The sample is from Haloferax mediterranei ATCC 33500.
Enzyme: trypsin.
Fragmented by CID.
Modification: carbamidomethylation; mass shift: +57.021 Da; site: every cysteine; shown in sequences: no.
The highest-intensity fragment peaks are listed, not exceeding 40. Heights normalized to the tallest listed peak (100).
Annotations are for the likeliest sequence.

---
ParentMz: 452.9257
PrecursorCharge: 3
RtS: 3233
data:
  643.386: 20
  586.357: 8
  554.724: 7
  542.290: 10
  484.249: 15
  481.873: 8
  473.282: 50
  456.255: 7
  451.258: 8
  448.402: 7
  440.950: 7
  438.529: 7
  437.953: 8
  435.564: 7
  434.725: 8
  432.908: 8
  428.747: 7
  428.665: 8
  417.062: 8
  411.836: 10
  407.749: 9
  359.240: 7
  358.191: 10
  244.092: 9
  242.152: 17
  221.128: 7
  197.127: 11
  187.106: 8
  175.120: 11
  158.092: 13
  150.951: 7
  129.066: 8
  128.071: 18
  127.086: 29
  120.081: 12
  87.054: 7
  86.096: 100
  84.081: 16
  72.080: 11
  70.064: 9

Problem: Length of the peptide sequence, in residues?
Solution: Number of residues: 12.

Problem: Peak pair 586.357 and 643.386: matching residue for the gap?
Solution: The distance between the peaks is 57.029, which fits the residue mass of glycine (G), 57.021.

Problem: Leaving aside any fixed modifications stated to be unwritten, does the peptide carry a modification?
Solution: Yes, carbamylation on K6.

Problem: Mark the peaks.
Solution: 86.096 -> immonium L/I; 473.282 -> y4; 643.386 -> y6; 242.152 -> b2; 158.092 -> y1-NH3; 175.120 -> y1; 72.080 -> immonium V; 244.092 -> int QD; 407.749 -> y7++; 187.106 -> int VS; 586.357 -> y5; 451.258 -> y8++; 456.255 -> y4-NH3; 87.054 -> immonium N; 359.240 -> y3

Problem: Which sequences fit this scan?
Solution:
- LQDVSK(carb)GINALR: 90%

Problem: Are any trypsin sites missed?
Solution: No missed cleavages.